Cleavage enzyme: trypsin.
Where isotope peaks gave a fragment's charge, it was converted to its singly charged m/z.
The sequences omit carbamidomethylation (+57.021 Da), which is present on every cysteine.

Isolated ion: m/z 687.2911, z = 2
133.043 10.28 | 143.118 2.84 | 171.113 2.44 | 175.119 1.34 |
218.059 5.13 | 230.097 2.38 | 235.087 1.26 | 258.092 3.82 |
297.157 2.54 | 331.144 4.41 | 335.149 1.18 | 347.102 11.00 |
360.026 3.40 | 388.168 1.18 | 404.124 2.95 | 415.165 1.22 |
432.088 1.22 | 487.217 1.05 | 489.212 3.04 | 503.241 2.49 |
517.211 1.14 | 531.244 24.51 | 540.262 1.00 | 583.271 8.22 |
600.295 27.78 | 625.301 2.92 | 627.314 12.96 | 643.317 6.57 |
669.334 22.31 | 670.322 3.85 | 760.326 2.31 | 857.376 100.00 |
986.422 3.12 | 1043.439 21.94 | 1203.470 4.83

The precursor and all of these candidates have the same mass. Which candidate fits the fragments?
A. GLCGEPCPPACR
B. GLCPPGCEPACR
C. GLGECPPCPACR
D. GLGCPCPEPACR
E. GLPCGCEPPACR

Choose A, GLCGEPCPPACR.

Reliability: 99%
Labelled peaks: 175.119: y1 | 335.149: y2 | 503.241: y4 | 600.295: y5 | 760.326: y6 | 857.376: y7 | 986.422: y8 | 1043.439: y9 | 1203.470: y10 | 171.113: b2 | 331.144: b3 | 388.168: b4 | 517.211: b5 | 583.271: y5-NH3 | 143.118: a2 | 489.212: a5 | 218.059: internal-CG | 230.097: internal-PC-CO | 258.092: internal-PC | 347.102: internal-CGE | 133.043: imm C(cam)